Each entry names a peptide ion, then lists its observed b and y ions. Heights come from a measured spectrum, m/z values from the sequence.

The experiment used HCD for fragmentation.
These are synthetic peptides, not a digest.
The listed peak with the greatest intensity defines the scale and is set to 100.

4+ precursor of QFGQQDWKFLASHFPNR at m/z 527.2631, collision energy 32
175.119 | 9 = y1
193.611 | 2 = y3++
267.145 | 3 = y4++
276.134 | 2 = b2
289.162 | 2 = y2
333.156 | 9 = b3
335.675 | 16 = y5++
379.191 | 10 = y6++
386.215 | 100 = y3
406.224 | 1 = y10+++
414.709 | 12 = y7++
461.214 | 2 = b4
468.251 | 15 = y11+++
471.251 | 11 = y8++
506.593 | 4 = y12+++
533.283 | 61 = y4
544.785 | 33 = y9++
549.279 | 7 = y13+++
574.279 | 3 = b14+++
591.966 | 1 = y14+++
608.833 | 19 = y10++
610.973 | 17 = y15+++
659.995 | 3 = y16+++
670.342 | 12 = y5
701.873 | 11 = y11++
757.374 | 13 = y6
759.386 | 8 = y12++
823.415 | 6 = y13++
828.411 | 14 = y7
941.495 | 6 = y8
1088.564 | 5 = y9

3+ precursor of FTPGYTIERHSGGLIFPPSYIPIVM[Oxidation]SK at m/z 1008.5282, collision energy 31
147.113 | 6 = y1
234.145 | 6 = y2
249.123 | 18 = b2
381.180 | 11 = y3
480.249 | 6 = y4
566.261 | 6 = b5
575.812 | 7 = y10++
593.333 | 5 = y5
624.339 | 100 = y11++
690.385 | 63 = y6
702.339 | 9 = b13++
758.881 | 33 = b14++
803.470 | 8 = y7
815.423 | 34 = b15++
888.957 | 11 = b16++
966.533 | 6 = y8
1053.565 | 11 = y9
1150.618 | 32 = y10
1247.670 | 58 = y11
1289.627 | 8 = b11
1388.231 | 8 = y25++
1394.739 | 11 = y12
1395.720 | 9 = b25++
1776.907 | 20 = b16

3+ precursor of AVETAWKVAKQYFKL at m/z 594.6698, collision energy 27
132.102 | 7 = y1
171.113 | 36 = b2
260.197 | 7 = y2
300.155 | 6 = b3
401.203 | 1 = b4
407.265 | 2 = y3
413.745 | 1 = y6++
472.240 | 1 = b5
562.845 | 3 = y9++
570.329 | 4 = y4
655.885 | 9 = y10++
658.320 | 1 = b6
688.372 | 11 = b12++
691.403 | 14 = y11++
698.387 | 4 = y5
741.927 | 34 = y12++
761.906 | 3 = b13++
786.414 | 3 = b7
806.448 | 100 = y13++
825.954 | 3 = b14++
826.482 | 5 = y6
855.983 | 5 = y14++
885.483 | 1 = b8
897.519 | 5 = y7
956.520 | 1 = b9
996.588 | 4 = y8
1124.683 | 2 = y9

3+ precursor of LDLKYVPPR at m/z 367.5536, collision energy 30
175.119 | 41 = y1
185.116 | 14 = y3++
229.118 | 12 = b2
272.172 | 32 = y2
342.202 | 3 = b3
366.718 | 1 = b6++
369.224 | 100 = y3
380.229 | 8 = y6++
436.771 | 1 = y7++
468.293 | 26 = y4
470.297 | 4 = b4
494.285 | 4 = y8++
631.356 | 58 = y5
633.361 | 15 = b5
732.429 | 3 = b6
759.451 | 7 = y6

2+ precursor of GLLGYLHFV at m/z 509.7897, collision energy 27
118.086 | 1 = y1
171.113 | 41 = b2
265.155 | 4 = y2
284.197 | 12 = b3
339.684 | 2 = y5++
341.218 | 4 = b4
368.195 | 1 = y6++
402.214 | 24 = y3
424.737 | 37 = y7++
451.250 | 1 = b8++
481.279 | 1 = y8++
504.282 | 2 = b5
515.298 | 15 = y4
617.366 | 1 = b6
678.361 | 20 = y5
735.382 | 100 = y6
754.425 | 1 = b7
848.466 | 53 = y7
901.493 | 1 = b8

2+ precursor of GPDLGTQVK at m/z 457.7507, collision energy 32
147.113 | 13 = y1
155.081 | 35 = b2
246.181 | 14 = y2
270.108 | 100 = b3
374.240 | 6 = y3
383.193 | 7 = b4
429.240 | 25 = y8++
475.287 | 12 = y4
532.309 | 90 = y5
645.393 | 43 = y6
669.320 | 1 = b7
760.420 | 67 = y7
768.389 | 1 = b8

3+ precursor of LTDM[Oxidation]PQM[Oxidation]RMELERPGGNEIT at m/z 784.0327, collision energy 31
120.066 | 45 = y1
215.139 | 41 = b2
233.150 | 17 = y2
330.166 | 36 = b3
477.201 | 20 = b4
503.228 | 2 = b8++
633.270 | 7 = b10++
687.331 | 8 = y7
751.375 | 7 = y13++
824.893 | 5 = y14++
832.384 | 6 = b13++
843.432 | 6 = y8
880.910 | 4 = b14++
888.922 | 5 = y15++
937.448 | 69 = y16++
937.932 | 70 = b16++
972.474 | 9 = y9
994.953 | 11 = b17++
1010.966 | 23 = y17++
1059.474 | 100 = b18++
1068.480 | 28 = y18++
1116.016 | 14 = b19++
1119.003 | 14 = y19++
1214.601 | 3 = y11

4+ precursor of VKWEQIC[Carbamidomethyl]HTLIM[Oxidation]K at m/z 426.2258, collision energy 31
147.113 | 100 = y1
228.171 | 21 = b2
294.148 | 55 = y2
379.715 | 22 = y6++
407.232 | 33 = y3
414.250 | 7 = b3
459.730 | 42 = y7++
516.272 | 35 = y8++
520.316 | 39 = y4
534.943 | 41 = y12+++
543.293 | 10 = b4
621.364 | 38 = y5
644.823 | 10 = y10++
671.351 | 6 = b5
737.863 | 21 = y11++
758.423 | 19 = y6
918.454 | 8 = y7

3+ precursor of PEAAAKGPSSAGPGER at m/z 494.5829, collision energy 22
175.119 | 2 = y1
227.103 | 25 = b2
229.622 | 1 = y4++
258.132 | 2 = y5++
298.140 | 5 = b3
369.177 | 2 = b4
405.211 | 2 = b9++
429.209 | 3 = y9++
440.214 | 2 = b5
448.727 | 2 = b10++
457.720 | 5 = y10++
458.236 | 6 = y4
484.246 | 7 = b11++
512.757 | 4 = b12++
515.257 | 8 = y5
521.767 | 3 = y11++
557.286 | 8 = y12++
568.309 | 2 = b6
586.294 | 2 = y6
592.805 | 18 = y13++
625.330 | 1 = b7
628.323 | 100 = y14++
654.315 | 3 = b15++
673.326 | 3 = y7
692.844 | 37 = y15++
760.358 | 1 = y8
857.411 | 1 = y9
914.433 | 3 = y10
1024.506 | 1 = b12